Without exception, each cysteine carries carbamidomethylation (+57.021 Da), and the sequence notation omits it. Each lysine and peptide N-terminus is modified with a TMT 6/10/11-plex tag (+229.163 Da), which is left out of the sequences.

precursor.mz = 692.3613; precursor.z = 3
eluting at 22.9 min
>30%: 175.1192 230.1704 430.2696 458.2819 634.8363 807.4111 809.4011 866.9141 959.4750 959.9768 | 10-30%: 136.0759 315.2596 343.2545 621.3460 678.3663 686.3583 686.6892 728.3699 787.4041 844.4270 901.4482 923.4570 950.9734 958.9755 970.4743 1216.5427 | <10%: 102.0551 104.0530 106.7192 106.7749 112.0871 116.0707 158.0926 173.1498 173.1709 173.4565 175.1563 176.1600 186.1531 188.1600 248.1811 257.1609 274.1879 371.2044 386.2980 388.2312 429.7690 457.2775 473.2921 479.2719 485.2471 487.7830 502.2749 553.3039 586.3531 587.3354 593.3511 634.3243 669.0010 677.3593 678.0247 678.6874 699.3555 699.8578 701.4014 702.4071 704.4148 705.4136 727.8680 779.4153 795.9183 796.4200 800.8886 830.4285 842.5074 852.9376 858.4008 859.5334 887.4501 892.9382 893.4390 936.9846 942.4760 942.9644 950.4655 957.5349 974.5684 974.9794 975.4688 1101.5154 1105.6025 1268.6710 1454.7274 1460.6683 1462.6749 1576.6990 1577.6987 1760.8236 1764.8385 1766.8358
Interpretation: IDYGEYMDKNNVR
Confidence in the match: secure
Could also be: none in contention
Theoretical neutral mass: 2074.0559 Da
Backbone bonds with an ion: 12 of 12
Organism: Homo sapiens
Residues the ladder does not order: none
Peaks accounted for: 175.1192 is y1 +R | 274.1879 is y2 +V | 388.2312 is y3 +N | 502.2749 is y4 +N | 859.5334 is y5 +K | 430.2696 is y5^2 | 974.5684 is y6 +D | 487.7830 is y6^2 | 1105.6025 is y7 +M | 553.3039 is y7^2 | 1268.6710 is y8 +Y | 634.8363 is y8^2 | 699.3555 is y9^2 +E | 1454.7274 is y10 +G | 727.8680 is y10^2 | 809.4011 is y11^2 +Y | 866.9141 is y12^2 +D | 343.2545 is b1 +I | 458.2819 is b2 +D | 621.3460 is b3 +Y | 678.3663 is b4 +G | 807.4111 is b5 +E | 970.4743 is b6 +Y | 1101.5154 is b7 +M | 1216.5427 is b8 +D | 787.4041 is b9^2 +K | 844.4270 is b10^2 +N | 901.4482 is b11^2 +N | 950.9734 is b12^2 +V | 158.0926 is y1-NH3 | 257.1609 is y2-NH3 | 371.2044 is y3-NH3 | 485.2471 is y4-NH3 | 842.5074 is y5-NH3 | 957.5349 is y6-NH3 | 479.2719 is y6-NH3^2 | 800.8886 is y11-NH3^2 | 858.4008 is y12-NH3^2 | 892.9382 is b11-NH3^2 | 942.4760 is b12-NH3^2 | 315.2596 is a1 | 593.3511 is a3 | 779.4153 is a5 | 686.3583 is prec-H2O^3 | 686.6892 is prec-NH3^3 | 473.2921 is internal-DK | 586.3531 is internal-KNN | 587.3354 is internal-DKN | 102.0551 is E immonium | 104.0530 is M immonium | 112.0871 is R-NH3 immonium | 136.0759 is Y immonium | 230.1704 is whole tag | 699.8578 is y9^2+i | 728.3699 is y10^2+i | 893.4390 is b11-NH3^2+i

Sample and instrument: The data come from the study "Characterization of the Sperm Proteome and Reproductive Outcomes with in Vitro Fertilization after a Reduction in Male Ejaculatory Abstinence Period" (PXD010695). The sample was obtained from Homo sapiens. The sample: material: sperm from semen; clinical group: normal. The digesting enzyme was trypsin. Instrument = Orbitrap Fusion; fragmentation = HCD.